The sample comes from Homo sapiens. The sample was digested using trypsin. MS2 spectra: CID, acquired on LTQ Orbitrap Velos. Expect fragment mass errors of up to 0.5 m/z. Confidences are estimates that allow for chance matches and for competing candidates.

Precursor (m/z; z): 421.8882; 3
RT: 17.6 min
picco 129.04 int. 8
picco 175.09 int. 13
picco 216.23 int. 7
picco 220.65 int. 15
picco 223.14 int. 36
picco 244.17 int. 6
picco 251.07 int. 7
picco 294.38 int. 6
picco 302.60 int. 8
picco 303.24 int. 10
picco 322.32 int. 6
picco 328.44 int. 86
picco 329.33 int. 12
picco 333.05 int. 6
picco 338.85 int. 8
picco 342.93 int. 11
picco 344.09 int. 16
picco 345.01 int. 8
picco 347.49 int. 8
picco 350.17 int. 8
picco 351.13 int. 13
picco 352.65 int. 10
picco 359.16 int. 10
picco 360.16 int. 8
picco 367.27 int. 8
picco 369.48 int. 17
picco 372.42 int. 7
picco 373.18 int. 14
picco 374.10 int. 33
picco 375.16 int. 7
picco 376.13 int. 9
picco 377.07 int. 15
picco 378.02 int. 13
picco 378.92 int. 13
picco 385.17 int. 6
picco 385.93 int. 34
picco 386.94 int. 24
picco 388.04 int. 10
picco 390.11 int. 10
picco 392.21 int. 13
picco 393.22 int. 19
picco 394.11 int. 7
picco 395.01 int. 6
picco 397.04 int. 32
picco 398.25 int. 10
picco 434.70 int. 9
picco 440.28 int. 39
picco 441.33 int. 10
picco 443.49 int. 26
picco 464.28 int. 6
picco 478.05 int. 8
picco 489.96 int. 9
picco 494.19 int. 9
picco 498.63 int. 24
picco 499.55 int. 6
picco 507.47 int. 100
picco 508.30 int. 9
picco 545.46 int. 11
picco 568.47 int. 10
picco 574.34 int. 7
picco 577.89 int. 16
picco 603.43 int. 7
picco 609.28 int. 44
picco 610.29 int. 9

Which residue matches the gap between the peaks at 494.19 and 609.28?
Gap of 115.09 observed, consistent with residue mass 115.03 for aspartate (D).

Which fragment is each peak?
175.09 y1, 223.14 a2, 251.07 b2, 303.24 y2, 328.44 y5^2, 351.13 a3, 385.93 y6^2, 440.28 y3, 441.33 y3 M+1, 443.49 y7^2, 494.19 b4, 507.47 y8^2, 545.46 b9^2, 568.47 y4, 609.28 b5, 610.29 b5 M+1

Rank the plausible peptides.
#1 SYKDDSKHKR (99%)

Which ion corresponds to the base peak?
m/z 507.47 represents y8^2, namely the last 8 residues (KDDSKHKR), charge 2+.

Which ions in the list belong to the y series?
y1, y2, y3, y4, y5, y6, y7 and y8.

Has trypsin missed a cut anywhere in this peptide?
3 (after K3, K7 and K9).

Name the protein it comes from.
Bcl-2-associated transcription factor 1 (BCLAF1, Q9NYF8), residues 735 to 744.